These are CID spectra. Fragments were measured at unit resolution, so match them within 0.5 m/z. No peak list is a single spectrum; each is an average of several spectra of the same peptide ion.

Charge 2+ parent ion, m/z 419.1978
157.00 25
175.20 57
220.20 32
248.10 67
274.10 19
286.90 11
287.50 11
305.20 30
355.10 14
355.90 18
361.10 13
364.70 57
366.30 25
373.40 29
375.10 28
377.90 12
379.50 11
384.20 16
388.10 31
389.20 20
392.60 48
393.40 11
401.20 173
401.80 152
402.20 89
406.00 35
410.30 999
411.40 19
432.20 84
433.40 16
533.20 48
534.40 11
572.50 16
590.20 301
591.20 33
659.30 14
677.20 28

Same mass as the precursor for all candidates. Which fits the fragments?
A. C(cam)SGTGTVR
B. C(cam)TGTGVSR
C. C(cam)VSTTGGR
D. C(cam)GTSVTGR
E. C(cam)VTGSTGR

The answer is A. Ion types: b and y; matched: 10 for A, 3 for B, 2 for C, 4 for D and 3 for E.

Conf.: very strong, 99%
Ion assignments: y1-H2O at 157.00; y1 at 175.20; b2 at 248.10; b3 at 305.20; y3 at 375.10; b4-H2O at 388.10; b4 at 406.00; p-H2O^2 at 410.30; y4 at 432.20; y4+i at 433.40; y5 at 533.20; y6 at 590.20; y6+i at 591.20; y7 at 677.20